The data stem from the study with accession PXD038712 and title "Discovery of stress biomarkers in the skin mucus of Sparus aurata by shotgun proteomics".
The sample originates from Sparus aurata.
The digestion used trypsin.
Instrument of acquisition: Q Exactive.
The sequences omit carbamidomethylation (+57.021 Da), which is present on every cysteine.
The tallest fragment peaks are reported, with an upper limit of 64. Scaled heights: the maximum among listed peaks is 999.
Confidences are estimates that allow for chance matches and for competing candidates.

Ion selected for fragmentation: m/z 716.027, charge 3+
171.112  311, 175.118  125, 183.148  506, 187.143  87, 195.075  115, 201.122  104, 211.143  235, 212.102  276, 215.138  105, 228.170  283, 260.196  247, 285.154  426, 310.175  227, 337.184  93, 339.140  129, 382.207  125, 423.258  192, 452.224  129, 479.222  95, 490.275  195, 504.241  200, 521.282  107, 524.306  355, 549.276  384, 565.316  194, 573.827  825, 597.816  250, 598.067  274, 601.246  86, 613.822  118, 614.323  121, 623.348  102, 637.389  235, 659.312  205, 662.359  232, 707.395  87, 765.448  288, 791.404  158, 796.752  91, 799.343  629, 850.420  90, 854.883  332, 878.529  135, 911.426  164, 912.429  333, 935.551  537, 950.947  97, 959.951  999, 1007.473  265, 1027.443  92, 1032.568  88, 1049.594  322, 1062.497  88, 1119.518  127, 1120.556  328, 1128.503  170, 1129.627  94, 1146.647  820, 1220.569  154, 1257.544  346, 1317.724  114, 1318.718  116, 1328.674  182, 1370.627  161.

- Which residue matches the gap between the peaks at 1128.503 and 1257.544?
  Measured gap 129.041 versus residue mass 129.043: a match to glutamate (E).

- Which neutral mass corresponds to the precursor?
  2145.059 Da, which is the difference m/z − 1.00728 multiplied by 3.

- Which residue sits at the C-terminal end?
  K (lysine).

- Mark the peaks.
  310.175 y2+ +YK | 601.246 y4+ +CM | 799.343 y6+ +PT | 912.429 y7+ +L | 1128.503 y9+ +TD | 1257.544 y10+ +E | 1370.627 y11+ +I | 854.883 y15++ | 911.426 y16++ +I | 959.951 y17++ +P | 228.170 b2+ +VK | 950.947 y17-H2O++ | 211.143 b2-NH3+ | 339.140 internal SGGH | 549.276 internal PISGGH

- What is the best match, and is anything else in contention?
  VKPISGGHIETDLPTCMYK
How sure: 99%

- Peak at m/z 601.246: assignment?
  m/z: 601.246 | Ion: y4+ | Description: the last 4 residues (CMYK), charge 1+

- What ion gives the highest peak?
  The signal at m/z 959.951 is annotated y17++: the last 17 residues (PISGGHIETDLPTCMYK), charge 2+.

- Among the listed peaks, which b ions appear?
  b2.

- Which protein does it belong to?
  Aminoacyl tRNA synthetase complex interacting multifunctional protein 2 (AIMP2, A0A671XE01), residues 6 to 24.